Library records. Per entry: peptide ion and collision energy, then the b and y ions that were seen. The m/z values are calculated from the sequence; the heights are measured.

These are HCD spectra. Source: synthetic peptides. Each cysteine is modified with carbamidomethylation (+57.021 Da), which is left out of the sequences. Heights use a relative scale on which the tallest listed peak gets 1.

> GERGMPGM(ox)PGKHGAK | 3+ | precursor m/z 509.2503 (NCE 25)
mz[147.113] = 0.039 y1;
mz[275.171] = 0.023 y3;
mz[343.158] = 0.077 b7^2;
mz[347.703] = 0.613 y7^2;
mz[412.230] = 0.109 y4;
mz[416.676] = 0.584 b8^2;
mz[498.258] = 0.033 y10^2;
mz[531.234] = 0.116 b5;
mz[597.347] = 0.090 y6;
mz[685.309] = 0.206 b7;
mz[690.319] = 0.159 b14^2;
mz[694.399] = 1.000 y7;
mz[832.344] = 0.271 b8

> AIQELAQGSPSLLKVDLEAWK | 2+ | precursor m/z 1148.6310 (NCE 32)
mz[147.113] = 0.142 y1;
mz[185.128] = 0.180 b2;
mz[313.187] = 0.492 b3;
mz[333.192] = 0.356 y2;
mz[404.229] = 0.227 y3;
mz[442.230] = 1.000 b4;
mz[533.272] = 0.115 y4;
mz[555.314] = 0.363 b5;
mz[626.351] = 0.332 b6;
mz[646.356] = 0.181 y5;
mz[699.903] = 0.051 y12^2;
mz[754.409] = 0.121 b7;
mz[761.383] = 0.183 y6;
mz[811.431] = 0.122 b8;
mz[860.451] = 0.190 y7;
mz[871.478] = 0.099 y16^2;
mz[898.463] = 0.094 b9;
mz[928.020] = 0.060 y17^2;
mz[988.546] = 0.225 y8;
mz[992.541] = 0.101 y18^2;
mz[1056.570] = 0.115 y19^2;
mz[1075.578] = 0.041 b20^2;
mz[1101.630] = 0.126 y9;
mz[1301.746] = 0.047 y11;
mz[1398.799] = 0.552 y12;
mz[1485.831] = 0.155 y13;
mz[1542.853] = 0.446 y14;
mz[1670.911] = 0.155 y15;
mz[1741.948] = 0.320 y16;
mz[1855.032] = 0.084 y17

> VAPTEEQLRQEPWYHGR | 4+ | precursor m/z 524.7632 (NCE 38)
mz[171.113] = 1.000 b2;
mz[175.119] = 0.883 y1;
mz[232.140] = 0.338 y2;
mz[268.166] = 0.129 b3;
mz[369.199] = 0.532 y3;
mz[408.201] = 0.280 y6^2;
mz[532.263] = 0.690 y4;
mz[614.802] = 0.153 y9^2;
mz[671.344] = 0.169 y10^2;
mz[718.342] = 0.177 y5;
mz[735.373] = 0.358 y11^2;
mz[799.895] = 0.695 y12^2;
mz[815.395] = 0.568 y6;
mz[864.416] = 0.705 y13^2;
mz[864.423] = 0.705 b14^2;
mz[914.940] = 0.780 y14^2

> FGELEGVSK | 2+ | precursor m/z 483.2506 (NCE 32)
mz[147.113] = 0.095 y1;
mz[205.097] = 0.514 b2;
mz[234.145] = 0.347 y2;
mz[333.213] = 0.052 y3;
mz[334.140] = 0.268 b3;
mz[390.235] = 0.334 y4;
mz[447.224] = 0.020 b4;
mz[519.277] = 0.377 y5;
mz[632.361] = 0.430 y6;
mz[761.404] = 0.319 y7;
mz[818.425] = 1.000 y8

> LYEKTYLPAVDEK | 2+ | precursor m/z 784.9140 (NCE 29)
mz[147.113] = 0.242 y1;
mz[276.155] = 0.411 y2;
mz[277.155] = 0.443 b2;
mz[391.182] = 0.410 y3;
mz[406.197] = 0.212 b3;
mz[490.251] = 0.166 y4;
mz[534.292] = 0.153 b4;
mz[561.288] = 0.083 y5;
mz[582.319] = 0.232 y10^2;
mz[635.340] = 0.257 b5;
mz[646.840] = 0.221 y11^2;
mz[647.340] = 0.086 b11^2;
mz[658.341] = 1.000 y6;
mz[728.372] = 0.254 y12^2;
mz[771.425] = 0.273 y7;
mz[798.403] = 0.132 b6;
mz[911.487] = 0.326 b7;
mz[934.488] = 0.432 y8;
mz[1035.536] = 0.639 y9;
mz[1079.577] = 0.066 b9;
mz[1163.631] = 0.234 y10;
mz[1178.646] = 0.107 b10;
mz[1292.673] = 0.167 y11;
mz[1293.672] = 0.170 b11

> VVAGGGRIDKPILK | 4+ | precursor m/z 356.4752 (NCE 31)
mz[147.113] = 0.206 y1;
mz[199.144] = 0.123 b2;
mz[200.148] = 0.009 y5^3;
mz[235.670] = 0.059 y4^2;
mz[260.197] = 0.276 y2;
mz[270.181] = 0.007 b3;
mz[366.233] = 0.014 y10^3;
mz[373.281] = 0.030 y3;
mz[385.240] = 0.044 y11^3;
mz[408.919] = 0.016 y12^3;
mz[470.334] = 0.132 y4;
mz[520.335] = 0.016 y9^2;
mz[548.846] = 0.249 y10^2;
mz[577.356] = 1.000 y11^2;
mz[582.348] = 0.004 b12^2;
mz[598.429] = 0.080 y5;
mz[612.875] = 0.288 y12^2;
mz[713.456] = 0.007 y6;
mz[826.540] = 0.010 y7

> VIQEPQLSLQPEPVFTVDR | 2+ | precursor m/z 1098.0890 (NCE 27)
mz[175.119] = 0.091 y1;
mz[213.160] = 0.033 b2;
mz[290.146] = 0.058 y2;
mz[341.218] = 0.200 b3;
mz[470.261] = 0.158 b4;
mz[490.262] = 0.075 y4;
mz[637.330] = 0.082 y5;
mz[695.372] = 0.034 b6;
mz[808.456] = 0.139 b7;
mz[833.452] = 0.191 y7;
mz[863.462] = 0.468 y15^2;
mz[895.488] = 0.080 b8;
mz[927.983] = 0.055 y16^2;
mz[1008.572] = 0.052 b9;
mz[1059.547] = 1.000 y9;
mz[1136.631] = 0.155 b10;
mz[1187.605] = 0.286 y10;
mz[1300.690] = 0.187 y11;
mz[1387.722] = 0.329 y12;
mz[1500.806] = 0.102 y13;
mz[1725.917] = 0.300 y15

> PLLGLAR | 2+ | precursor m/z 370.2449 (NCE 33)
mz[175.119] = 0.182 y1;
mz[211.144] = 0.269 b2;
mz[246.156] = 0.037 y2;
mz[359.240] = 0.034 y3;
mz[416.262] = 0.365 y4;
mz[529.346] = 1.000 y5;
mz[642.430] = 0.574 y6

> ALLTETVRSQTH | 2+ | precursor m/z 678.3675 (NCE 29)
mz[156.077] = 0.857 y1;
mz[185.128] = 0.767 b2;
mz[257.124] = 0.302 y2;
mz[298.213] = 0.258 b3;
mz[385.183] = 0.019 y3;
mz[399.260] = 0.138 b4;
mz[414.720] = 0.035 y7^2;
mz[472.215] = 0.109 y4;
mz[479.241] = 0.080 y8^2;
mz[528.303] = 0.030 b5;
mz[529.765] = 0.543 y9^2;
mz[550.309] = 0.009 b10^2;
mz[586.307] = 1.000 y10^2;
mz[600.833] = 0.021 b11^2;
mz[628.316] = 0.196 y5;
mz[642.849] = 0.200 y11^2;
mz[727.385] = 0.178 y6;
mz[828.432] = 0.420 y7;
mz[884.520] = 0.085 b8;
mz[957.475] = 0.458 y8;
mz[971.552] = 0.030 b9;
mz[1058.522] = 0.876 y9;
mz[1099.611] = 0.182 b10;
mz[1171.607] = 0.345 y10;
mz[1200.658] = 0.373 b11

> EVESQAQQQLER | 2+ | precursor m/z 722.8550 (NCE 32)
mz[175.119] = 0.308 y1;
mz[229.118] = 0.312 b2;
mz[304.162] = 0.285 y2;
mz[358.161] = 0.097 b3;
mz[401.214] = 0.016 y6^2;
mz[417.246] = 0.254 y3;
mz[445.193] = 0.026 b4;
mz[545.304] = 0.300 y4;
mz[573.251] = 0.024 b5;
mz[644.289] = 0.039 b6;
mz[658.334] = 0.010 y11^2;
mz[673.363] = 0.457 y5;
mz[772.347] = 0.016 b7;
mz[801.421] = 0.567 y6;
mz[872.458] = 1.000 y7;
mz[1000.517] = 0.298 y8;
mz[1087.549] = 0.574 y9;
mz[1216.592] = 0.392 y10

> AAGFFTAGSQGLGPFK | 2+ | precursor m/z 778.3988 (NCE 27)
mz[143.081] = 0.070 b2;
mz[147.113] = 0.092 y1;
mz[200.103] = 0.231 b3;
mz[294.181] = 0.032 y2;
mz[347.171] = 0.321 b4;
mz[391.234] = 0.097 y3;
mz[448.255] = 0.384 y4;
mz[494.240] = 0.147 b5;
mz[561.340] = 0.062 y5;
mz[595.287] = 0.104 b6;
mz[605.317] = 0.089 y12^2;
mz[618.361] = 0.205 y6;
mz[666.325] = 0.076 b7;
mz[707.362] = 0.048 y14^2;
mz[746.420] = 0.168 y7;
mz[833.452] = 0.221 y8;
mz[890.473] = 0.891 y9;
mz[961.510] = 0.828 y10;
mz[1062.558] = 1.000 y11;
mz[1108.542] = 0.041 b12;
mz[1209.626] = 0.681 y12;
mz[1413.716] = 0.070 y14

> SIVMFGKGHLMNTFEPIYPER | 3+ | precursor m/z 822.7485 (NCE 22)
mz[175.119] = 0.073 y1;
mz[201.123] = 0.295 b2;
mz[300.192] = 0.298 b3;
mz[387.711] = 0.251 y6^2;
mz[401.214] = 0.217 y3;
mz[431.232] = 0.112 b4;
mz[479.252] = 0.092 b9^2;
mz[535.794] = 0.176 b10^2;
mz[564.278] = 0.111 y4;
mz[578.301] = 0.073 b5;
mz[601.315] = 0.126 b11^2;
mz[658.336] = 0.142 b12^2;
mz[708.860] = 0.218 b13^2;
mz[774.414] = 1.000 y6;
mz[782.394] = 0.184 b14^2;
mz[846.915] = 0.767 b15^2;
mz[852.414] = 0.068 y14^2;
mz[903.457] = 0.288 y7;
mz[944.972] = 0.266 y16^2;
mz[951.984] = 0.063 b17^2;
mz[1018.507] = 0.314 y17^2;
mz[1033.516] = 0.114 b18^2;
mz[1050.526] = 0.193 y8;
mz[1084.027] = 0.329 y18^2;
mz[1133.561] = 0.302 y19^2;
mz[1151.573] = 0.087 y9;
mz[1201.622] = 0.110 b11;
mz[1265.616] = 0.128 y10;
mz[1396.657] = 0.093 y11